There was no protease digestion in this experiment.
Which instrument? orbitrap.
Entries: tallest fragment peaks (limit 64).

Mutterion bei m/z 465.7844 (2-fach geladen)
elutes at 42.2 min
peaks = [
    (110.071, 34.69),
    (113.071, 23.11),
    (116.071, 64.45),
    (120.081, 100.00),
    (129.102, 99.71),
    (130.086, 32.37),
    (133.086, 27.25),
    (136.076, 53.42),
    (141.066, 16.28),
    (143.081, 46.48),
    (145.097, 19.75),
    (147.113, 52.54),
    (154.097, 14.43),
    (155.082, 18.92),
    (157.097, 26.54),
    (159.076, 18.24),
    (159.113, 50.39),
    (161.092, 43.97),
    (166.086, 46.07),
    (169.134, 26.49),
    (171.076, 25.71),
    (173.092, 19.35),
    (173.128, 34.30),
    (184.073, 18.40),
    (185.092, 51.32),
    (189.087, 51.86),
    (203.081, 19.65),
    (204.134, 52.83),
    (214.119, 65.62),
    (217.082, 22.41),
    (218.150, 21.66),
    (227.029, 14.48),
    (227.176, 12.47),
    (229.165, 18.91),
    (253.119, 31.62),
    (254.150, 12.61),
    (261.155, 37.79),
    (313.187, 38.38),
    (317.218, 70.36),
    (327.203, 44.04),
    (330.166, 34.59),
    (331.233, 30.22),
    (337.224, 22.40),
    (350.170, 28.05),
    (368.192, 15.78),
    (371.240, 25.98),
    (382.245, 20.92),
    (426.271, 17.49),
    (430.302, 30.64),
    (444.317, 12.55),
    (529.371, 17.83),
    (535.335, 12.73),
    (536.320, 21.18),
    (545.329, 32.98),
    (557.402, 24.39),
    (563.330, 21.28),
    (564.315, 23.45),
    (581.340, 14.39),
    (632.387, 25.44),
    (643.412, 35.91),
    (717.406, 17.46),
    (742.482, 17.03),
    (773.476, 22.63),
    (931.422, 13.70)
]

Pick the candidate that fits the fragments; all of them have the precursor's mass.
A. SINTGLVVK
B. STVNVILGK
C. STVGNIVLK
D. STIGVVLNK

(B)
Matched b and y ions by option: 1 for A, 8 for B, 4 for C and 4 for D.

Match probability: 0.99
Fragment annotation:
- y(1)-H2O+, 129.10
- y(1)-NH3+, 130.09
- y(1)+, 147.11
- a(2)+, 161.09
- b(2)-H2O+, 171.08
- b(2)+, 189.09
- y(2)+, 204.13
- VNV internal, 313.19
- y(3)+, 317.22
- NVI internal, 327.20
- VNVI internal, 426.27
- y(4)+, 430.30
- y(5)+, 529.37
- y(6)+, 643.41
- y(7)+, 742.48